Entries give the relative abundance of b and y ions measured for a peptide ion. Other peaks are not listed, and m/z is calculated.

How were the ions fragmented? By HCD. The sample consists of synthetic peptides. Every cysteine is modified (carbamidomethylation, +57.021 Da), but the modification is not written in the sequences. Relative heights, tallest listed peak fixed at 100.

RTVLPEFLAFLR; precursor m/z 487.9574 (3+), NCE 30
175.119;13 (y1), 235.658;1 (b4^2), 253.658;1 (y4^2)
284.184;6 (b5^2), 288.203;6 (y2), 310.200;1 (y5^2)
348.706;3 (b6^2), 357.224;11 (b3), 422.240;4 (b7^2)
435.271;35 (y3), 470.309;62 (b4), 478.782;1 (b8^2)
496.782;4 (y8^2), 506.309;100 (y4), 619.393;47 (y5)
696.404;90 (b6), 766.461;27 (y6), 843.472;58 (b7)
895.504;8 (y7), 956.556;4 (b8), 992.556;5 (y8)
1027.594;1 (b9)

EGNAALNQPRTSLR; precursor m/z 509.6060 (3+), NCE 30
175.119;7 (y1), 187.071;2 (b2), 301.114;5 (b3)
365.222;8 (y6^2), 372.151;1 (b4), 429.251;8 (y7^2)
486.273;46 (y8^2), 542.815;100 (y9^2), 578.333;96 (y10^2)
613.852;35 (y11^2), 670.873;14 (y12^2), 699.384;7 (y13^2)

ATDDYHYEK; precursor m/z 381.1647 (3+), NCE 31
147.113;100 (y1), 173.092;27 (b2), 276.155;33 (y2)
288.642;14 (y4^2), 370.174;24 (y5^2), 427.688;11 (y6^2)
439.219;88 (y3), 485.201;31 (y7^2), 576.278;56 (y4)
739.341;33 (y5), 854.368;25 (y6), 969.395;11 (y7)